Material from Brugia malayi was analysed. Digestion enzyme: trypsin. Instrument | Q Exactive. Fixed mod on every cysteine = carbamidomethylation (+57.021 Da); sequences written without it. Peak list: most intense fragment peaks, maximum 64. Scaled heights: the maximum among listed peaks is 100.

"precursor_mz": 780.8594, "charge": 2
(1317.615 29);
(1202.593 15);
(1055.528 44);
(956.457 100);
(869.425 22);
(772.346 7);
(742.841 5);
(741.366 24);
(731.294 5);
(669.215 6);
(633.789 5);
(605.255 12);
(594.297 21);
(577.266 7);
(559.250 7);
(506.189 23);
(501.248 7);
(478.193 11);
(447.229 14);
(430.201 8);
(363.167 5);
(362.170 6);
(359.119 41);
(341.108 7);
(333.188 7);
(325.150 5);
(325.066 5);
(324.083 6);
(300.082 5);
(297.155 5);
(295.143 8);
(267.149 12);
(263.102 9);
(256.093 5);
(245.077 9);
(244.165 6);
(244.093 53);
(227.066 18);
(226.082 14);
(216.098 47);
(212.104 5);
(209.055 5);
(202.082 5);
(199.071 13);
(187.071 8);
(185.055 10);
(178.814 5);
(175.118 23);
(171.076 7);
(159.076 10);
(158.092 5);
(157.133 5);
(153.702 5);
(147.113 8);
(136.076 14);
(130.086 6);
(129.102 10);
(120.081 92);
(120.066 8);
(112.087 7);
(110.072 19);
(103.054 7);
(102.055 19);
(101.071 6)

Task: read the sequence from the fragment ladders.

The neutral mass of the precursor (m/z 780.8594, 2+) is 1559.704 Da.

y ladder (C-terminus first), start = water + proton (19.018):
y1 175.118: +156.100 = R
y3 333.188: +158.070 = a mass that would fit A + S, or G + T
y4 447.229: +114.041 = N
y5 594.297: +147.068 = F
y6 741.366: +147.069 = F
y7 869.425: +128.059 = Q
y8 956.457: +87.032 = S
y9 1055.528: +99.071 = V
y10 1202.593: +147.065 = F
y11 1317.615: +115.022 = D
MH+ exceeds the last y ion by 243.10, corresponding to a mass that would fit D + Q, or E + N, or G + W

The b series is read from the N-terminus and starts from a proton (1.007):
b2 244.093: +243.086 = a mass that would fit D + Q, or E + N, or G + W
b3 359.119: +115.026 = D
b4 506.189: +147.070 = F
b5 605.255: +99.066 = V

Partial sequence: {243.086}DFVSQFFN{158.070}R.

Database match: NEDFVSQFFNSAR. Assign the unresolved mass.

243.086: NE, 243.086 by calculation
158.070: SA, 158.069 by calculation
Whole peptide: calculated 1559.700 Da, measured 1559.704.

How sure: 99%
Assigned peaks:
| m/z | ion |
|---|---|
| 175.118 | y1 |
| 333.188 | y3 |
| 447.229 | y4 |
| 594.297 | y5 |
| 741.366 | y6 |
| 869.425 | y7 |
| 956.457 | y8 |
| 1055.528 | y9 |
| 1202.593 | y10 |
| 1317.615 | y11 |
| 244.093 | b2 |
| 359.119 | b3 |
| 506.189 | b4 |
| 605.255 | b5 |
| 158.092 | y1-NH3 |
| 430.201 | y4-NH3 |
| 226.082 | b2-H2O |
| 227.066 | b2-NH3 |
| 341.108 | b3-H2O |
| 216.098 | a2 |
| 478.193 | a4 |
| 772.346 | parent-NH3^2 |
| 159.076 | int(SA) |
| 202.082 | int(NS) |
| 245.077 | int(ED) |
| 263.102 | int(DF) |
| 267.149 | int(FF-CO) |
| 295.143 | int(FF) |
| 362.170 | int(DFV) |
| 363.167 | int(SQF) |
| 101.071 | immonium Q |
| 102.055 | immonium E |
| 112.087 | immonium R-NH3 |
| 120.081 | immonium F |